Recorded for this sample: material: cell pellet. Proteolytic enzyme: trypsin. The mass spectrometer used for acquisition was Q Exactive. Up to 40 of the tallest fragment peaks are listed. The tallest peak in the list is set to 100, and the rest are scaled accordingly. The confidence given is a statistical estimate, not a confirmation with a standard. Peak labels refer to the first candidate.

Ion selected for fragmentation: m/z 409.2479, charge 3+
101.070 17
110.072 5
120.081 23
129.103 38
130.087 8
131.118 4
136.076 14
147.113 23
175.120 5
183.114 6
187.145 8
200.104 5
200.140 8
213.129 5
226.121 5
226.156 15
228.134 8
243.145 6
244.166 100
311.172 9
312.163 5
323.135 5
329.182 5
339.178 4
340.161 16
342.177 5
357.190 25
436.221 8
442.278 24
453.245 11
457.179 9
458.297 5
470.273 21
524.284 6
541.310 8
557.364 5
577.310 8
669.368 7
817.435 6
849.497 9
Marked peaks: y1 +K at 147.113, y2 +P at 244.166, y4 +TI at 458.297, y5 +V at 557.364, b2 +KN at 243.145, b3 +N at 357.190, b4 +I at 470.273, b5 +A at 541.310, b6 +Q at 669.368, y1-H2O at 129.103, y1-NH3 at 130.087, y2-H2O at 226.156, b2-NH3 at 226.121, b3-H2O at 339.178, b3-NH3 at 340.161, b4-NH3 at 453.245, b5-NH3 at 524.284, a4 at 442.278, int AQ at 200.104, int NI-CO at 200.140, int NI at 228.134, int QVT-H2O at 311.172, int QVT at 329.182, int NNI at 342.177, immonium Q at 101.070
First choice: KNNIAQVTIPK (prob. 0.99)
Formula: C54H96N16O16
Calculated monoisotopic mass: 1224.7190 Da
Error: +2.3 ppm
Bonds covered: 8 of 10
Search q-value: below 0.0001
Protein match: Leucine-rich repeat domain-containing protein (FUT82_03380, A0A0B7GWD2)
Residues whose order the peaks leave open: K1-N2, T8-I9